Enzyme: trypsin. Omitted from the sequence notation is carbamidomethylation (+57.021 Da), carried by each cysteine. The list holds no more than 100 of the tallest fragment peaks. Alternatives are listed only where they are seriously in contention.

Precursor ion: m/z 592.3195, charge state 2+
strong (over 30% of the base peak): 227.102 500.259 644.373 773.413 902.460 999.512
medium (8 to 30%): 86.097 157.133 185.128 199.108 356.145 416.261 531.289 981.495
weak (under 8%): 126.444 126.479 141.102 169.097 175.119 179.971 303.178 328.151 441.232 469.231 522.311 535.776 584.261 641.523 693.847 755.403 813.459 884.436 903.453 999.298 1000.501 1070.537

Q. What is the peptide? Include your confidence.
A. IAPEELDIQR
Posterior probability: 99%

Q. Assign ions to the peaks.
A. 86.097: imm L/I | 141.102: int(AP-CO) | 157.133: a2 | 169.097: int(AP) | 175.119: y1 | 185.128: b2 | 199.108: int(PE-CO) | 227.102: int(PE) | 303.178: y2 | 356.145: int(PEE) | 416.261: y3 | 469.231: int(PEEL) | 500.259: y8²⁺ | 531.289: y4 | 535.776: y9²⁺ | 644.373: y5 | 755.403: y6-H2O | 773.413: y6 | 902.460: y7 | 981.495: y8-H2O | 999.512: y8 | 1070.537: y9

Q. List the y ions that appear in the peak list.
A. y1, y2, y3, y4, y5, y6, y7, y8 and y9.

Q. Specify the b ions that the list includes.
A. b2.

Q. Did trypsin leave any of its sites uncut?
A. Zero missed sites.

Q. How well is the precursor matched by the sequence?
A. Using the theoretical m/z of 592.3195, one obtains an error of 0.0 ppm.